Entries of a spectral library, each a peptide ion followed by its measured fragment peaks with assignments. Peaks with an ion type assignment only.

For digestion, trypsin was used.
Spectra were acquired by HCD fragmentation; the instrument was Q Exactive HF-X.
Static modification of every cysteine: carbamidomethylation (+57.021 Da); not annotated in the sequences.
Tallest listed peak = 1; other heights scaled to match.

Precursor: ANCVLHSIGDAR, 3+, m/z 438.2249
```text
	110.073 (rel. int. 0.365) H immonium
	133.045 (rel. int. 0.116) C(cam) immonium
	158.095 (rel. int. 0.107) a2
	169.063 (rel. int. 0.200) b2-NH3
	175.121 (rel. int. 0.347) y1
	186.090 (rel. int. 0.191) b2
	246.159 (rel. int. 1.000) y2
	323.189 (rel. int. 0.110) y9+++
	369.194 (rel. int. 0.113) y7-H2O++
	378.198 (rel. int. 0.246) y7++
	418.210 (rel. int. 0.233) y4
	425.733 (rel. int. 0.103) y8-H2O++
	434.742 (rel. int. 0.142) y8++
	484.276 (rel. int. 0.060) y9++
	531.295 (rel. int. 0.137) y5
	564.293 (rel. int. 0.150) y10++
	612.799 (rel. int. 0.081) y11-NH3++
	618.329 (rel. int. 0.521) y6
	621.312 (rel. int. 0.055) y11++
	755.391 (rel. int. 0.216) y7
	868.474 (rel. int. 0.146) y8
```
ID confidence: 0.99

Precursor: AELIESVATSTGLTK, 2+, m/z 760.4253
```text
	102.057 (rel. int. 0.021) E immonium
	129.104 (rel. int. 0.027) y1-H2O
	130.088 (rel. int. 0.017) y1-NH3
	147.114 (rel. int. 0.033) y1
	173.094 (rel. int. 0.135) a2
	199.183 (rel. int. 0.192) int(LI-CO)
	201.090 (rel. int. 0.720) b2
	215.142 (rel. int. 0.038) int(LT)
	227.178 (rel. int. 0.106) int(LI)
	230.153 (rel. int. 0.012) y2-H2O
	243.137 (rel. int. 0.121) int(EL)
	248.164 (rel. int. 0.104) y2
	286.180 (rel. int. 0.063) a3
	296.163 (rel. int. 0.018) b3-H2O
	312.158 (rel. int. 0.015) int(IES-H2O)
	314.175 (rel. int. 1.000) b3
	330.172 (rel. int. 0.017) int(IES)
	338.213 (rel. int. 0.022) int(ELI-H2O)
	356.223 (rel. int. 0.064) int(ELI)
	359.196 (rel. int. 0.011) int(SVAT)
	361.248 (rel. int. 0.030) y3
	387.190 (rel. int. 0.011) int(ESVA)
	399.266 (rel. int. 0.122) a4
	418.271 (rel. int. 0.105) y4
	427.261 (rel. int. 0.140) b4
	485.266 (rel. int. 0.014) int(ELIE)
	519.321 (rel. int. 0.102) y5
	528.311 (rel. int. 0.025) a5
	538.296 (rel. int. 0.016) b5-H2O
	556.305 (rel. int. 0.046) b5
	606.354 (rel. int. 0.157) y6
	625.331 (rel. int. 0.025) b6-H2O
	643.339 (rel. int. 0.020) b6
	689.389 (rel. int. 0.015) y7-H2O
	707.402 (rel. int. 0.292) y7
	724.393 (rel. int. 0.030) b7-H2O
	742.410 (rel. int. 0.028) b7
	778.441 (rel. int. 0.639) y8
	859.501 (rel. int. 0.011) y9-H2O
	877.510 (rel. int. 0.198) y9
	946.532 (rel. int. 0.047) y10-H2O
	964.543 (rel. int. 0.568) y10
	1075.575 (rel. int. 0.128) y11-H2O
	1093.588 (rel. int. 0.757) y11
	1188.651 (rel. int. 0.020) y12-H2O
	1206.673 (rel. int. 0.209) y12
	1319.759 (rel. int. 0.053) y13
```
ID confidence: 0.99